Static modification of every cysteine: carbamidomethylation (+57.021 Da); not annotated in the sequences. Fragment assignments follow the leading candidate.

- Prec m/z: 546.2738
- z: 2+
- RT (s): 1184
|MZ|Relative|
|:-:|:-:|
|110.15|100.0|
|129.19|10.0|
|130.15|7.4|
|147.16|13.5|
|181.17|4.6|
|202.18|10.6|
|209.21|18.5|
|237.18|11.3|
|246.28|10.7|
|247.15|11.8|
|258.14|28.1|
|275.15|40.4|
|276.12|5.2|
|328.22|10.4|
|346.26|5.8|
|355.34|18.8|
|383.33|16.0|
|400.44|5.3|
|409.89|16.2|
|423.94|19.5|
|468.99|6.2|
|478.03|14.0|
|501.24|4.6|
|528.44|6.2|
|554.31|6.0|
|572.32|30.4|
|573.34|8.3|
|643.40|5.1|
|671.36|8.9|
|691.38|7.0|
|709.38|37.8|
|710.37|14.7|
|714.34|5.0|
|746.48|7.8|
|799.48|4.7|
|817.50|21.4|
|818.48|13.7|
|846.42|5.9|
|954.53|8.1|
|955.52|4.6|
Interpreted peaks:
y1-H2O	129.19
y1	147.16
y2	246.28
a2	247.15
b2-NH3	258.14
b2	275.15
b3-H2O	328.22
b3	346.26
b6(2+)	355.34
y3	383.33
y7-H2O(2+)	400.44
b7(2+)	423.94
y8-H2O(2+)	468.99
y8(2+)	478.03
b6-H2O	691.38
b6	709.38
b6+i	710.37
y6	746.48
y7-H2O	799.48
y7	817.50
y7+i	818.48
b7	846.42
y8	954.53
y8+i	955.52
Ranked matches:
- HHATFDHVK (firm)
Modifications: none
Elemental formula: C49H70N16O13
Monoisotopic mass: 1090.5308 Da
Precursor error: +2.0 ppm
Matched intensity: 58%
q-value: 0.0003
Taxon: Trypanosoma brucei
Order taken from the database: T4-D6

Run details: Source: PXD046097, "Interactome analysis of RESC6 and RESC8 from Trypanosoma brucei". Sample: Trypanosoma brucei. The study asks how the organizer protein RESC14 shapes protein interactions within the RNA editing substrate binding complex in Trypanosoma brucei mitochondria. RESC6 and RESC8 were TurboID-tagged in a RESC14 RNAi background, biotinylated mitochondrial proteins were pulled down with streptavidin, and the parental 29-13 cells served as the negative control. Sample details: strain: procyclic form 29-13; material: mitochondrial extract; extract: streptavidin pulldown of biotinylated proteins; genotype: RESC8-TurboID, RESC14 RNAi. For digestion, trypsin was used. Data were collected with HCD fragmentation on Orbitrap Fusion Lumos. Fragment m/z values are accurate only to about 0.5.